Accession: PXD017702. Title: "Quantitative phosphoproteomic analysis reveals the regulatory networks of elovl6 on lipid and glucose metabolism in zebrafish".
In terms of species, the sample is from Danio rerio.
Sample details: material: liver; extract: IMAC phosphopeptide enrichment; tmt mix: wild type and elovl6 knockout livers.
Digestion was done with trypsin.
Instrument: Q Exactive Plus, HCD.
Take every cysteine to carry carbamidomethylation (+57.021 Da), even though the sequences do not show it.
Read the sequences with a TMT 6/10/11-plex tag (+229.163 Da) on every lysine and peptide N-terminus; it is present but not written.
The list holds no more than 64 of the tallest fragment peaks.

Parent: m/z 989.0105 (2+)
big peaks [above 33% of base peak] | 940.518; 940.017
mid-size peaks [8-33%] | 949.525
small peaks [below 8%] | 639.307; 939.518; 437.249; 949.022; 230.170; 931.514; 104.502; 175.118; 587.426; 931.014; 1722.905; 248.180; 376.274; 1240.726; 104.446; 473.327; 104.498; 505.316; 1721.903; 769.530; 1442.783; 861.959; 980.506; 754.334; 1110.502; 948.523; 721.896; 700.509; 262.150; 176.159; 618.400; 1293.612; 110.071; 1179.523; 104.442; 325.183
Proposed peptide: KLS[+79.9663]NIEDSDVYR, 99%
Elemental formula: C77[13C]8H140N19[15N]2O30P | Monoisotopic mass: 1976.0022 Da | Matched intensity: 73% | Protein: PDZ and LIM domain protein 3 (pdlim3a, Q4VBT3) | Protein positions: 173-184 | Neutral mass: 1976.006 Da
Marked peaks:
- 940.518: precursor-H3PO4(2+) iso1
- 940.017: precursor-H3PO4(2+)
- 639.307: y5
- 437.249: y3
- 230.170: cleaved tag
- 175.118: y1
- 587.426: b1
- 1240.726: b7-H3PO4
- 769.530: b3-H3PO4
- 1442.783: b9-H3PO4
- 754.334: y6
- 1110.502: y9
- 721.896: b9-H3PO4(2+)
- 700.509: b2
- 1179.523: y10-H3PO4